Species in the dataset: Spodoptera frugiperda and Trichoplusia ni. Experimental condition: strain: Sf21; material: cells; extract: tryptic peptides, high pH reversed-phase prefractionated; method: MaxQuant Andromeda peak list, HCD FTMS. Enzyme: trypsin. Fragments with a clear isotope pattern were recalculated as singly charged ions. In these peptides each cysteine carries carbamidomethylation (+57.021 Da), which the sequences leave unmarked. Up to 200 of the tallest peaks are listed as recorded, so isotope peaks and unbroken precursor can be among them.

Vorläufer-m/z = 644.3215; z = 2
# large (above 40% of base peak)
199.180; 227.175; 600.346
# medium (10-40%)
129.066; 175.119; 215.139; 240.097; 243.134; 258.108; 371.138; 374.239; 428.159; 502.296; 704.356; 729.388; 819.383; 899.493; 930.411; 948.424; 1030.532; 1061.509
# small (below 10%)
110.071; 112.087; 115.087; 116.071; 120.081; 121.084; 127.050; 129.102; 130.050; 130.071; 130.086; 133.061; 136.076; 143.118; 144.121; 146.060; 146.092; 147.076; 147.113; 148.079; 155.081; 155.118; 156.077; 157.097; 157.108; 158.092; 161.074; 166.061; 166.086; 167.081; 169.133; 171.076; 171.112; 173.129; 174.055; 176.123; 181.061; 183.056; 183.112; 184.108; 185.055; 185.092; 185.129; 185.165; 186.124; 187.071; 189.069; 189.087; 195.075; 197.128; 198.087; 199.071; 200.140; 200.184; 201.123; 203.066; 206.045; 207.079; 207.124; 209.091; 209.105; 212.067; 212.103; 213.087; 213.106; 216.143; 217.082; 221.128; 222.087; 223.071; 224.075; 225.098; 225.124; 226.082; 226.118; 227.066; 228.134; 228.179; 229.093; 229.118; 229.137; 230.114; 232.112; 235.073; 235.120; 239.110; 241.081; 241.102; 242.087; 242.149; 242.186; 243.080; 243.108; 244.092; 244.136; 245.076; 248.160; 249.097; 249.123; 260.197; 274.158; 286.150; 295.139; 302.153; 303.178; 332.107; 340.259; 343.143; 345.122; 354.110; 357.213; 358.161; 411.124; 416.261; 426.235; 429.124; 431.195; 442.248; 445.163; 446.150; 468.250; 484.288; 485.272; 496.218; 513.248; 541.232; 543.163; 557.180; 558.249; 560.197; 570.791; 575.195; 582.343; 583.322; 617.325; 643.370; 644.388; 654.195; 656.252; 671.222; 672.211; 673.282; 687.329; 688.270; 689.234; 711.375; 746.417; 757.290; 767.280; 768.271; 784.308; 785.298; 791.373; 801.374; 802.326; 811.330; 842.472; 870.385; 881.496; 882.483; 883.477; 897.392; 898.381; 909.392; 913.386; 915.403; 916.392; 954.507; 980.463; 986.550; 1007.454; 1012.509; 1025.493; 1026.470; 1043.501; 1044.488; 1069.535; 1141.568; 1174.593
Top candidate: EQMGIEPSLQR [0.99]
Mods: none
Formula: C53H90N16O19S
Calculated mass: 1286.6289 Da
Precursor error: -0.3 ppm
Share of listed intensity explained: 32%
Bond coverage: 8 of 10
Measured neutral mass: 1286.628 Da
Residues the ladder does not order: E1-Q2, P7-S8
Identified fragments:
  112.09 Imm-R-NH3
  157.11 y1-H2O
  158.09 y1-NH3
  175.12 y1
  176.12 y1 iso1
  230.11 a2
  240.10 b2-H2O
  241.08 b2-NH3
  241.10 b2-H2O iso1
  242.09 b2-NH3 iso1
  258.11 b2
  286.15 y2-NH3
  302.15 internal-MGI
  303.18 y2
  371.14 b3-H2O
  416.26 y3
  426.24 internal-PSLQ
  428.16 b4-H2O
  431.20 internal-MGIE
  570.79 y10-H2O++
  583.32 y5-NH3
  600.35 y5
  711.38 y6-H2O
  729.39 y6
  842.47 y7
  899.49 y8
  1030.53 y9
  1141.57 y10-NH3